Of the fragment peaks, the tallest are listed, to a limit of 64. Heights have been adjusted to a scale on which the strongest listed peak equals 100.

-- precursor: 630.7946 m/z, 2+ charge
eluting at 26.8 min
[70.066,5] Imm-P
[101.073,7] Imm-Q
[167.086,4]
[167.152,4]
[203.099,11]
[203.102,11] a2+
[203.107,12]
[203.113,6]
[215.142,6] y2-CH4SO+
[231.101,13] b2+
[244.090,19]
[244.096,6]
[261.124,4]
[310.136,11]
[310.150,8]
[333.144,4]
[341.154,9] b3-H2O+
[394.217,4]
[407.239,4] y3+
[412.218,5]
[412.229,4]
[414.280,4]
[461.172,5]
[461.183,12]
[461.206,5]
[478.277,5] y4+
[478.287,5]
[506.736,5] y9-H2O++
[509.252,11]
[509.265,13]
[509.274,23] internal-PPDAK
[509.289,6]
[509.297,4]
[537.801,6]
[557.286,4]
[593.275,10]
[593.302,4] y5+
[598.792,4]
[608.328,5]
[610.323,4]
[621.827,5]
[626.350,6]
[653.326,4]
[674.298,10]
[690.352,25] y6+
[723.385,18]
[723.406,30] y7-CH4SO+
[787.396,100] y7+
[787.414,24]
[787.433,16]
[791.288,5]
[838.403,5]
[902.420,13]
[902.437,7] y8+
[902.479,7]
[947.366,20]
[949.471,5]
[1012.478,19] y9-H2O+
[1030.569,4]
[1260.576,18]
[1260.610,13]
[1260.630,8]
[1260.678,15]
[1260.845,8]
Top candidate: TEQDPPDAKM(+15.99)L, near certain, 99%
Modified residues: oxidation on M10; Elemental formula: C52H85N13O21S; Calculated mass: 1259.5704 Da; Mass error: +3.4 ppm; Share of listed intensity explained: 40%; Backbone bonds with an ion: 7 of 10; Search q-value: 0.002; Protein: Dedicator of cytokinesis protein 6 (DOCK6, Q96HP0); Protein positions: 1920-1930; Order taken from the database: T1-E2, K9-L11

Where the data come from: Organism(s): Homo sapiens. The study asks whether the peptide-editing chaperone tapasin focuses the MHC class I peptide repertoire toward high-affinity ligands. MHC class I peptides were eluted from 721.220 cells engineered to express tapasin and one of three closely related allomorphs: HLA-B*44:02 (tapasin dependent), HLA-B*44:05 (tapasin independent) or HLA-B*44:05 W147A (tapasin dependent). The peptides of each line were fractionated into pools and analysed by mass spectrometry. Non-denaturing cell lysis, MHC class I immunoaffinity purification with pan-HLA class I antibody W6/32, acid elution of peptides, fractionation into 9 peptide pools per line; DDA on a SCIEX TripleTOF 5600+. Sample conditions: strain: LCL 721.220; material: B-lymphoblast cell line; genotype: HLA-B*44:05 with tapasin; extract: MHC class I immunoaffinity purified peptides, acid eluted; fraction: 1. The analysis was done without digesting the sample with a protease. The instrument was TripleTOF 5600.